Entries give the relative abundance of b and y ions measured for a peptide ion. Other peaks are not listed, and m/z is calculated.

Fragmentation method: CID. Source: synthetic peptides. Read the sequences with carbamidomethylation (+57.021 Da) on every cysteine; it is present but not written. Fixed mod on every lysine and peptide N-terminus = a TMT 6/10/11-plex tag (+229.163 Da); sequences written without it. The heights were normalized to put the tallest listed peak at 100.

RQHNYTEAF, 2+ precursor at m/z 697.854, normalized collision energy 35
383.2195 <5>(b4^2+) 386.2713 <5>(b1) 464.7512 <10>(b5^2+) 467.2137 <1>(y4)
505.2223 <1>(y8^2+) 514.3299 <3>(b2) 515.2750 <10>(b6^2+) 579.7963 <100>(b7^2+)
615.3149 <53>(b8^2+) 630.2770 <3>(y5) 651.3888 <9>(b3) 765.4318 <5>(b4)
881.3788 <3>(y7) 928.4951 <3>(b5)

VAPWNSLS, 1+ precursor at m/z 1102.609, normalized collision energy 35
329.2386 <10>(b1) 400.2757 <42>(b2) 497.3285 <2>(b3) 606.2882 <3>(y5)
683.4078 <17>(b4) 703.3409 <27>(y6) 774.3781 <36>(y7) 797.4507 <39>(b5)
884.4828 <57>(b6) 997.5668 <100>(b7)

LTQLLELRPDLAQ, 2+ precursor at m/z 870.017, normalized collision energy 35
343.2543 <9>(b1) 444.3019 <3>(b2) 527.7982 <2>(y9^2+) 543.2773 <4>(y5)
572.3605 <12>(b3) 598.8818 <6>(b8^2+) 647.4082 <2>(b9^2+) 685.4446 <15>(b4)
699.3784 <9>(y6) 704.9217 <100>(b10^2+) 761.4637 <24>(b11^2+) 796.9823 <39>(b12^2+)
798.5287 <22>(b5) 812.4625 <42>(y7) 927.5712 <39>(b6) 941.5051 <5>(y8)
1040.6553 <8>(b7) 1054.5891 <15>(y9) 1167.6732 <8>(y10) 1196.7565 <8>(b8)
1295.7318 <3>(y11) 1396.7794 <12>(y12)

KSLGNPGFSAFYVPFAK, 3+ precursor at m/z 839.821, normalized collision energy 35
346.2206 <2>(y4^2+) 376.2757 <2>(y1) 447.3128 <3>(y2) 479.8079 <2>(b5^2+)
556.8450 <3>(b7^2+) 594.3813 <2>(y3) 630.3793 <8>(b8^2+) 673.8953 <6>(b9^2+)
674.4601 <4>(b2) 691.4340 <75>(y4) 709.4138 <21>(b10^2+) 780.4266 <2>(y12^2+)
782.9481 <42>(b11^2+) 790.5024 <11>(y5) 864.4797 <59>(b12^2+) 865.9588 <2>(y14^2+)
914.0139 <100>(b13^2+) 953.5658 <10>(y6) 958.6086 <5>(b5) 1036.0745 <1>(b15^2+)
1071.5930 <2>(b16^2+) 1100.6342 <6>(y7) 1171.6713 <2>(y8) 1258.7034 <2>(y9)
1259.7512 <2>(b8)

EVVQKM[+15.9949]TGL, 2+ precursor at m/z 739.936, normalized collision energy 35
359.2128 <50>(b1) 458.2812 <50>(b2) 521.8367 <100>(b5^2+) 557.3496 <50>(b3)
595.3544 <100>(b6^2+) 645.8782 <100>(b7^2+) 674.3890 <50>(b8^2+) 685.4082 <100>(b4)
1021.5913 <50>(y7)

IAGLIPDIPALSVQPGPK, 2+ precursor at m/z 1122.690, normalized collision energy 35
343.2543 <4>(b1) 376.2757 <12>(y1) 414.2914 <6>(b2) 471.3128 <25>(b3)
473.3285 <12>(y2) 530.3500 <6>(y3) 584.3969 <48>(b4) 627.4027 <81>(y4)
697.4810 <100>(b5) 725.9270 <1>(y12^2+) 755.4613 <2>(y5) 774.4534 <2>(y13^2+)
794.5338 <1>(b6) 830.9954 <1>(y14^2+) 854.5297 <3>(y6) 887.5374 <3>(y15^2+)
909.5607 <50>(b7) 916.0482 <2>(y16^2+) 941.5618 <9>(y7) 951.5667 <5>(y17^2+)
1022.6448 <46>(b8) 1054.6458 <9>(y8) 1190.7346 <3>(b10) 1222.7357 <16>(y10)
1303.8187 <5>(b11) 1335.8197 <10>(y11) 1390.8507 <2>(b12) 1450.8467 <1>(y12)
1489.9192 <8>(b13) 1547.8994 <36>(y13) 1617.9777 <8>(b14) 1660.9835 <5>(y14)
1774.0676 <2>(y15) 1869.1047 <3>(b17)